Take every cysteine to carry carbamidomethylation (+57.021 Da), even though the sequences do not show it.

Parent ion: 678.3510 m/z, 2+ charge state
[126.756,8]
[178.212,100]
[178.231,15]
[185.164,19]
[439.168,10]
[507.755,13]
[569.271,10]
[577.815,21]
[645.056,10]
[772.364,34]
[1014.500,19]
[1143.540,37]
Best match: IVEK(+114.04)GFYTER 90%
Elemental formula: C61H94N16O19
Precursor error: -0.5 ppm
Intensity explained: 41%
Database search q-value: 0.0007
From protein: Calcium/calmodulin-dependent protein kinase type 1 (CAMK1, Q14012)
Residues: 107-116
Organism: Homo sapiens
Measured neutral mass: 1354.687 Da
Order not fixed by the main ion series: I1-V2, G5-R10
Annotation: y8 at 1143.540; y6 at 772.364; y7 at 1014.500; a2 at 185.164; y7(2+) at 507.755

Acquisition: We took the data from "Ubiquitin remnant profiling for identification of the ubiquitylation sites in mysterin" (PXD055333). The sample was obtained from Homo sapiens. The protease here was trypsin. Mass spectrometer: Orbitrap Fusion Lumos. Fragmentation method: HCD.